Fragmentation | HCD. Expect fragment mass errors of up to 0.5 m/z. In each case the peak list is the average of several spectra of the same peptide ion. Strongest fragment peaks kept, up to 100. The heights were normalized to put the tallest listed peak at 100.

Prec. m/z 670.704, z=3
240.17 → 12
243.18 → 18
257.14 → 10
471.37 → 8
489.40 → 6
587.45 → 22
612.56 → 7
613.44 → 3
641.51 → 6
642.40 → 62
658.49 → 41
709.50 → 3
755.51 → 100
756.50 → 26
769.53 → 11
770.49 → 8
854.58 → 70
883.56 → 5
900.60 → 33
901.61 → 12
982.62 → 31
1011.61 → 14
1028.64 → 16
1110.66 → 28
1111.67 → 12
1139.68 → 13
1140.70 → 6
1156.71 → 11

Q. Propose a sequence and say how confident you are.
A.
  ERVEQIVQQLEAVNQVK | 99%

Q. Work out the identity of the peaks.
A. 755.51 b6, 854.58 b7, 642.40 b5, 658.49 y6, 900.60 y8, 982.62 b8, 1110.66 b9, 756.50 b6 M+1, 587.45 y5, 1028.64 y9, 1011.61 y9-NH3, 1139.68 y10-NH3, 1111.67 b9 M+1, 901.61 y8 M+1, 769.53 y7-H2O, 1156.71 y10, 471.37 y4-NH3, 612.56 b10^2+, 1140.70 y10-NH3 M+1, 641.51 y6-NH3

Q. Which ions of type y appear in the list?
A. y5, y6, y8, y9 and y10.

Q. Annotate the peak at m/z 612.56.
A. m/z 612.56 represents b10^2+, namely the first 10 residues (ERVEQIVQQL), charge 2+.

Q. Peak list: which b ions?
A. b5, b6, b7, b8, b9 and b10.